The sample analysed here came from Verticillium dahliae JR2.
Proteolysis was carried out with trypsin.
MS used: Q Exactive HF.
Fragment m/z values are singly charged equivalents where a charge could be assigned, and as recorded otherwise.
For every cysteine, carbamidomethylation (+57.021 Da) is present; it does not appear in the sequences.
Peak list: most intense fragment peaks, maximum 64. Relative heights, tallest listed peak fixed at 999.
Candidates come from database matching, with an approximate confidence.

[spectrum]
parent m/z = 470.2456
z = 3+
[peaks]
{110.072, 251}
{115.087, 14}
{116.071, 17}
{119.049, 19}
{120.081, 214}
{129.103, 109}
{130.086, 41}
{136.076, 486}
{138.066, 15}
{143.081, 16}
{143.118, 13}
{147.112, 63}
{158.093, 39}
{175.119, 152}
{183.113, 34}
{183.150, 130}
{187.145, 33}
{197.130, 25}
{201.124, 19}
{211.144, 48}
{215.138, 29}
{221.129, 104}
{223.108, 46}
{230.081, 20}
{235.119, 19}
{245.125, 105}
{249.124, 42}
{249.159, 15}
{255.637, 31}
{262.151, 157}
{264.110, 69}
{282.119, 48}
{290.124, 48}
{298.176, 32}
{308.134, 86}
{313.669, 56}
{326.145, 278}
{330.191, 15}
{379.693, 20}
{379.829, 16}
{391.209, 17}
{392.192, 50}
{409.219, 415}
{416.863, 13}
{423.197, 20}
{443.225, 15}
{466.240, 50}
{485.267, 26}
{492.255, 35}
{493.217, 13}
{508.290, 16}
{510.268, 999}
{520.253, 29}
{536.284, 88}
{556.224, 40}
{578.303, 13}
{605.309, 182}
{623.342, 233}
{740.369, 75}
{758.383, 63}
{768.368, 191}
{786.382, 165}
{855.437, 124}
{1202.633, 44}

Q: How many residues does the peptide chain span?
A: Residues: 12.

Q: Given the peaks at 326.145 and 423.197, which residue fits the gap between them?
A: The observed gap, 97.052, agrees with the residue mass of proline (P), 97.053.

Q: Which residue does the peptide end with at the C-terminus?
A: It is arginine (R).

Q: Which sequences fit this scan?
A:
1. STHPISYLTFSR, 0.99

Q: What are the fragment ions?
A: immonium H = 110.07; immonium F = 120.08; immonium Y = 136.08; y1-NH3 = 158.09; y1 = 175.12; IS-H2O internal = 183.11; PI-CO internal = 183.15; LT-CO internal = 187.15; LT-H2O internal = 197.13; IS internal = 201.12; PI internal = 211.14; LT internal = 215.14; TF-CO internal = 221.13; HP internal = 235.12; y2-NH3 = 245.13; TF internal = 249.12; y4++ = 255.64; y2 = 262.15; PIS internal = 298.18; b3-H2O = 308.13; b3 = 326.15; y3-H2O = 391.21; y3-NH3 = 392.19; y3 = 409.22; b4 = 423.20; y4-H2O = 492.26; a5 = 508.29; y4 = 510.27; b5 = 536.28; b6-H2O = 605.31; y5 = 623.34; a7 = 758.38; b7-H2O = 768.37; b7 = 786.38; y7-H2O = 855.44; y10-H2O = 1202.63